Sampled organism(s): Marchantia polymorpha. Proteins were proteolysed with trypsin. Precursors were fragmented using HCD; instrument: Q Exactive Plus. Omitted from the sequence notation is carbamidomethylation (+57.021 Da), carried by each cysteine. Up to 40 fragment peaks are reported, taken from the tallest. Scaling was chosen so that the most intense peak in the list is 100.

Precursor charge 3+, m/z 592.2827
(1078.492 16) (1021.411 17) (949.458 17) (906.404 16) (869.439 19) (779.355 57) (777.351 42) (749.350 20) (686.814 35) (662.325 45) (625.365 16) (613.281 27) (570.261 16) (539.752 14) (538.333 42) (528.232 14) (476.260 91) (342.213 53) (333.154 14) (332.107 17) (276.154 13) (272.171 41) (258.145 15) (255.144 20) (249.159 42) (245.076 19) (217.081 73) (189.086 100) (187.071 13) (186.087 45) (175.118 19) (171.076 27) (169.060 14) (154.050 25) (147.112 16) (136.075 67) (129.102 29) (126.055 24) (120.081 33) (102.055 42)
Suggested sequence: KAAAPVSEDEDADGFPR, 0.99
Theoretical neutral mass: 1773.8170 Da; Intensity explained: 57%; Backbone bonds with an ion: 10 of 16; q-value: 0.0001; Observed mass: 1773.826 Da
Fragment matches: 189.086 internal SE-CO, 476.260 y4+, 217.081 internal SE, 342.213 b4+, 662.325 y6+, 777.351 y7+, 538.333 b6+, 102.055 immonium E, 272.171 y2+, 120.081 immonium F, 255.144 y2-NH3+, 175.118 y1+, 869.439 b9+, 245.076 internal ED, 332.107 internal SED, 1021.411 y9+, 625.365 b7+, 528.232 internal PVSED, 187.071 internal DA